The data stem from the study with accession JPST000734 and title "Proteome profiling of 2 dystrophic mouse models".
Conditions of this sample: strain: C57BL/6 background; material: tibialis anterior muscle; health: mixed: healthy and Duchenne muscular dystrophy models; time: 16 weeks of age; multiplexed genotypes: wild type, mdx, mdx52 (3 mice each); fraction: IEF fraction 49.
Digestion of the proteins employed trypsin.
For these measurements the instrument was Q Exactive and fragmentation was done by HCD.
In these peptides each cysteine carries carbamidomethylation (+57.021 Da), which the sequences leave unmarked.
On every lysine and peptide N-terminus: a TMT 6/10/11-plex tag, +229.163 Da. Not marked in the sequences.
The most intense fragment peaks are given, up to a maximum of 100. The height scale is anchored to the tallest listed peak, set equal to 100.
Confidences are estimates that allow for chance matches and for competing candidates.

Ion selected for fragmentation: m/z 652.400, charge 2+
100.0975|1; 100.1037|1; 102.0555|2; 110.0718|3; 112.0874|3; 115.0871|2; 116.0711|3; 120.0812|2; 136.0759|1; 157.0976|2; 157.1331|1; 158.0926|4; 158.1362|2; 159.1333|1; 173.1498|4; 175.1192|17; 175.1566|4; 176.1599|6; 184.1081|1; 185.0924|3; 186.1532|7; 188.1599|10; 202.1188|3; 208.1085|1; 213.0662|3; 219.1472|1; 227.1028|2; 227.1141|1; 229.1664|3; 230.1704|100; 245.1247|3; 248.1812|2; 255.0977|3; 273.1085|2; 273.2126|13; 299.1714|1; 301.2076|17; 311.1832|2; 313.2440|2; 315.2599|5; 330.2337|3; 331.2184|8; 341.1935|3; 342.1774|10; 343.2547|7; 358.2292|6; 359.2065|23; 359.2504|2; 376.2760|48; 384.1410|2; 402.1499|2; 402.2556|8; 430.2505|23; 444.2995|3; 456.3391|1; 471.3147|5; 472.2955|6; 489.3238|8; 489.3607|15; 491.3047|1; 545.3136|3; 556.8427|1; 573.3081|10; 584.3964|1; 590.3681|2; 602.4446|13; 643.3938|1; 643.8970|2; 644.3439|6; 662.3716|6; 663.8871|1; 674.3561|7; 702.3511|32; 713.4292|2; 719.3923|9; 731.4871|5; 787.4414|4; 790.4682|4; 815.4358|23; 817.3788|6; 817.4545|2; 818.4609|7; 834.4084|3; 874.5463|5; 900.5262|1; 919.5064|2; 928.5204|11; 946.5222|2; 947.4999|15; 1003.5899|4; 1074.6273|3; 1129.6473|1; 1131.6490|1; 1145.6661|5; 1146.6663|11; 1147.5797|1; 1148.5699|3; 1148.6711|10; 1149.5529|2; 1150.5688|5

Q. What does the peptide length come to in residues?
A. 7 residues in total.

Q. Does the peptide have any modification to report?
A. Reportable modification: yes; methylation on E3.

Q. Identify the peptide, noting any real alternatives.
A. AEE[Methyl]ELIK (90%)

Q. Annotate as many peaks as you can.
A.
- y_1+, 376.2760
- y_2+, 489.3607
- y_3+, 602.4446
- y_4+, 731.4871
- y_5+, 874.5463
- y_6+, 1003.5899
- b_1+, 301.2076
- b_2+, 430.2505
- b_3+, 573.3081
- b_4+, 702.3511
- b_5+, 815.4358
- b_6+, 928.5204
- y_1-NH3+, 359.2504
- a_1+, 273.2126
- a_2+, 402.2556
- a_3+, 545.3136
- a_4+, 674.3561
- a_5+, 787.4414
- a_6+, 900.5262
- prec-H2O++, 643.3938
- internal-EE[Methyl]E-H2O, 384.1410
- internal-EE[Methyl]E, 402.1499
- imm(E), 102.0555
- cleaved tag, 230.1704
- prec-H2O++ isotope, 643.8970

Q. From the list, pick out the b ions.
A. b1, b2, b3, b4, b5 and b6.

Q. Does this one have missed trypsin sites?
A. The peptide contains none.